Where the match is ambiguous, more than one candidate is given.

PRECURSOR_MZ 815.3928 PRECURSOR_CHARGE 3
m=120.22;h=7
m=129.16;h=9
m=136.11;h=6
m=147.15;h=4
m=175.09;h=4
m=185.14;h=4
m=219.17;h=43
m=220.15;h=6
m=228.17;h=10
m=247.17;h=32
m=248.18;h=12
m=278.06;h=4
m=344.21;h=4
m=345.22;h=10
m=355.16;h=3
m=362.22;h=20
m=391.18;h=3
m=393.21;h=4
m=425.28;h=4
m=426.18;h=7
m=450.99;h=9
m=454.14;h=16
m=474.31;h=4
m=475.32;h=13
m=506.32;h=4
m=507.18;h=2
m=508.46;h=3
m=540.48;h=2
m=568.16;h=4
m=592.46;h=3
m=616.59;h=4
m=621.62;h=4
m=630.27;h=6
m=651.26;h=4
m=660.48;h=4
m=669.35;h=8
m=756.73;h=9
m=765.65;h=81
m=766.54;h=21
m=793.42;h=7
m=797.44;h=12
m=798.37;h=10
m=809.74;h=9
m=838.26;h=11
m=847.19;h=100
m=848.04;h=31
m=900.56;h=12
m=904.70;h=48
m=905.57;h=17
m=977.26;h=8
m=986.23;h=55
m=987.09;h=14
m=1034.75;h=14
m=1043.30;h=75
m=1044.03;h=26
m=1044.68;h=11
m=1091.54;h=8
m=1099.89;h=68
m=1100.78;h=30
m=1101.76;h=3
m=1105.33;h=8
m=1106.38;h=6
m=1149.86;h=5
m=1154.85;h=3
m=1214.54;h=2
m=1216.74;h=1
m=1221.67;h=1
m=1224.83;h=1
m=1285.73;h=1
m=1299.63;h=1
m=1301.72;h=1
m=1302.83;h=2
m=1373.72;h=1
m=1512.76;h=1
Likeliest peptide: FVINYDYPNSSEDYVHRIGR
Confidence: almost certain
Not ruled out: none in contention
Chemical formula: C110H158N30O34
Monoisotopic mass: 2443.1557 Da
Precursor error: +0.4 ppm
Bond coverage: 11 of 19
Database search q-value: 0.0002
Protein match: Probable ATP-dependent RNA helicase DDX17 (DDX17, Q92841)
Residues: 489-508
Neutral mass: 2443.157 Da
Order not fixed by the main ion series: F1-V2, P8-S10, S11-E12, Y14-R17, I18-G19
Explained peaks:
175.09,y1
345.22,y3
900.56,y7
450.99,y7 2+
508.46,y8 2+
616.59,y10 2+
765.65,y13 2+
847.19,y14 2+
904.70,y15 2+
986.23,y16 2+
1043.30,y17 2+
1099.89,y18 2+
247.17,b2
474.31,b4
219.17,a2
756.73,y13-H2O 2+ or y13-NH3 2+
838.26,y14-H2O 2+ or y14-NH3 2+
809.74,p-H2O 3+
136.11,imm. Y

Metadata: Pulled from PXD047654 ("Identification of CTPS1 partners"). The sample was sourced from Homo sapiens. The sample: strain: HEK293T; material: cells; extract: GFP-Trap immunoprecipitate, on-bead tryptic digest. Proteolysis was carried out with trypsin. Spectra were recorded on Orbitrap Fusion using HCD fragmentation. MS2 resolution: low (0.5 m/z tolerance).